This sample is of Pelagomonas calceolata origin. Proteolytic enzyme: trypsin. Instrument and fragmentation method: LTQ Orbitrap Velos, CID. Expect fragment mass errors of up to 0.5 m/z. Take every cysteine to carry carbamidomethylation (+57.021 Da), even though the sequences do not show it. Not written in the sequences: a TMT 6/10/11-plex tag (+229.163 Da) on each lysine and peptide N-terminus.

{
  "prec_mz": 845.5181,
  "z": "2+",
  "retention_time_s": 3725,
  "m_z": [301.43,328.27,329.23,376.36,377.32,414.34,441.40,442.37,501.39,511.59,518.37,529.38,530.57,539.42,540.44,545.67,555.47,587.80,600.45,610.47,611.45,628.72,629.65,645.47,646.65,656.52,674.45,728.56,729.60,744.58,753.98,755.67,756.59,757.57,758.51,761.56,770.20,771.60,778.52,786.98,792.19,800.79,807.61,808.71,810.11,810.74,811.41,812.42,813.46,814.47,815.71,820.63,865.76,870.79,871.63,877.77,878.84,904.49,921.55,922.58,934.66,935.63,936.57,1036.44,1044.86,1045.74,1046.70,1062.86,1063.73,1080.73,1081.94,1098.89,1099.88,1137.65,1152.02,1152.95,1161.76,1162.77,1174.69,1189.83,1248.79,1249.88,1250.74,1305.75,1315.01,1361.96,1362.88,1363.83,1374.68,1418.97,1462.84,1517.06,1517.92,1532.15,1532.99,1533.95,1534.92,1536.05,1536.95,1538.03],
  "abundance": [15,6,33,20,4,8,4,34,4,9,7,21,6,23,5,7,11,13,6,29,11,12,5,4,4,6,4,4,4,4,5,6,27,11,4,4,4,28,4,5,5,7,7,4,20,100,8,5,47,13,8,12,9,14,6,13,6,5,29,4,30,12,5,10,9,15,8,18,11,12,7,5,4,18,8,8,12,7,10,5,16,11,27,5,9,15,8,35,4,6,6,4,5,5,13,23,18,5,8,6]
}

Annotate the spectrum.
376.36 (y1 +K), 539.42 (y2 +Y), 820.63 (y5 +PLA), 934.66 (y7 +GG), 1161.76 (y9 +VQ), 1248.79 (y10 +S), 1361.96 (y11 +L), 329.23 (b1 +V), 442.37 (b2 +L), 529.38 (b3 +S), 756.59 (b5 +VQ), 813.46 (b6 +G), 1080.73 (b9 +GPL), 301.43 (a1), 414.34 (a2), 501.39 (a3), 600.45 (a4), 728.56 (a5), 610.47 (y3 or b4-18), 1062.86 (y8 or b9-18), 377.32 (y1+i), 530.57 (b3+i), 540.44 (y2+i), 757.57 (b5+i), 814.47 (b6+i), 935.63 (y7+i), 1162.77 (y9+i), 1249.88 (y10+i), 1362.88 (y11+i)

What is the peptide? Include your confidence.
{"VLSVQGGPLAYK": "99%"}

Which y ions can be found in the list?
y1, y2, y5, y7, y9, y10 and y11.

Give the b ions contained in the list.
b1, b2, b3, b5, b6 and b9.

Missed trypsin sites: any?
No missed cleavages.